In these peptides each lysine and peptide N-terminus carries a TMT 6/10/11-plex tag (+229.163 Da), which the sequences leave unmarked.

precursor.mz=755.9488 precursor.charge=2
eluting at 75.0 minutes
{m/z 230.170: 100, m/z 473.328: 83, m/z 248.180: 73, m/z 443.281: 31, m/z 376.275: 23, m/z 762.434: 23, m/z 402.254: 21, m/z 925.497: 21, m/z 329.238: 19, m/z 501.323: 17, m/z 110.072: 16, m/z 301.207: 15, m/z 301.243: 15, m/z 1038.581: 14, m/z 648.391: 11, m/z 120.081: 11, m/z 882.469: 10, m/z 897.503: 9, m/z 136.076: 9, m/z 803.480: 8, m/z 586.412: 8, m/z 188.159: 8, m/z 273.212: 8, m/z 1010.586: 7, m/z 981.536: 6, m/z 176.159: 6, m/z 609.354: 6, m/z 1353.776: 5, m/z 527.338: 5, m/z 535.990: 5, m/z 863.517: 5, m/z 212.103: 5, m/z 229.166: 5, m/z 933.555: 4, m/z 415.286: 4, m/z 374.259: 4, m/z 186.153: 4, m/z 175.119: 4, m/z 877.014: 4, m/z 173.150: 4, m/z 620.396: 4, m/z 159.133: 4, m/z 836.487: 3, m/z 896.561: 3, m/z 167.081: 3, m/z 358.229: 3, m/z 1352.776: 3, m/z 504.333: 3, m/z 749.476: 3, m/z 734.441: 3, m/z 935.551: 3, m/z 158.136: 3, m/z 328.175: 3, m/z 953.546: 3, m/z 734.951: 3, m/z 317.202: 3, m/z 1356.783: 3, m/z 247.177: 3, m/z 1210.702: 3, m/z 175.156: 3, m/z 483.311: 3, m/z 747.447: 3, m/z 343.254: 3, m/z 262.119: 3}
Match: ATVFNYLPK
Posterior probability: 99%
Could also be: n/a
PTMs: only the fixed ones
Share of listed intensity explained: 58%
Cleavages seen: 8 of 8
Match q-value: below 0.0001
Species: Equus caballus
Order not fixed by the main ion series: none
Ion assignments: immonium F (120.08) | immonium Y (136.08) | whole tag (230.17) | FN internal (262.12) | a1+ (273.21) | b1+ (301.21) | a2+ (374.26) | y1+ (376.28) | b2+ (402.25) | y2+ (473.33) | b3-H2O+ (483.31) | b3+ (501.32) | y3+ (586.41) | a4+ (620.40) | b4+ (648.39) | a5+ (734.44) | p-NH3++ (747.45) | y4+ (749.48) | b5+ (762.43) | y5+ (863.52) | a6+ (897.50) | b6+ (925.50) | y6+ (1010.59) | b7+ (1038.58) | y8+ (1210.70)

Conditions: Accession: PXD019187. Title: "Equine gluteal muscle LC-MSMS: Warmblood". Species sampled: Equus caballus. Recorded for this sample: strain: Warmblood; material: gluteus medius muscle; mixed groups: myofibrillar myopathy and control horses in one TMT10 set; extract: RIPA buffer protein extract, tryptic peptides. Digestion enzyme: trypsin. The instrument was Q Exactive HF.